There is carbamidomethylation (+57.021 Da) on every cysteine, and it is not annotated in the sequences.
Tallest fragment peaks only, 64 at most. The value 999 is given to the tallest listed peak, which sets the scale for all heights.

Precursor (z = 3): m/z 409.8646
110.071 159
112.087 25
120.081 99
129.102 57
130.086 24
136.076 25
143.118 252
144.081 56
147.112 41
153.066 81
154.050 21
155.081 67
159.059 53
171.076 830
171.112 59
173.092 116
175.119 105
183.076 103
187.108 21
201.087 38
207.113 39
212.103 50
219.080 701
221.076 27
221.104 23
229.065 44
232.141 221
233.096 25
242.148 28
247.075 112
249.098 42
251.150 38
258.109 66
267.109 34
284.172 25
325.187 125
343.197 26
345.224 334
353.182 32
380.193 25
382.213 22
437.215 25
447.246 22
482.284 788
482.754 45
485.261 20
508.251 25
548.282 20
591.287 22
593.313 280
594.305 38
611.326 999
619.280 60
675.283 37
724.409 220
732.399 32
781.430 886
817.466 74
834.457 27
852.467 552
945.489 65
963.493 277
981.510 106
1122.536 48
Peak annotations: 110.07 immonium H; 112.09 immonium R-NH3; 143.12 int GI-CO; 171.11 int GI; 173.09 int EA-CO; 175.12 y1; 183.08 int EA-H2O; 201.09 int EA; 219.08 a2; 229.07 b2-H2O; 232.14 y2; 242.15 int AGI; 247.08 b2; 249.10 int EH-H2O; 251.15 int HL; 258.11 int EAG; 267.11 int EH; 345.22 y3; 380.19 int IEH; 382.21 y7-H2O++; 437.22 int GIEH; 482.28 y4; 593.31 y5-H2O; 594.31 y5-NH3; 611.33 y5; 724.41 y6; 781.43 y7; 834.46 y8-H2O; 852.47 y8; 963.49 y9-H2O; 981.51 y9
Call: DMEAGIEHLGR, probability 99%
Mods: none
Theoretical neutral mass: 1226.5714 Da
Error: +0.5 ppm
Measured neutral mass: 1226.572 Da
Peptide ends: one end was not made by the enzyme
Order not shown by the fragments: D1-M2

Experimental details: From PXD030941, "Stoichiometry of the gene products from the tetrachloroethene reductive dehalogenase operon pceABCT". Cleavage enzyme: trypsin. Analysis was carried out on Orbitrap Exploris 480.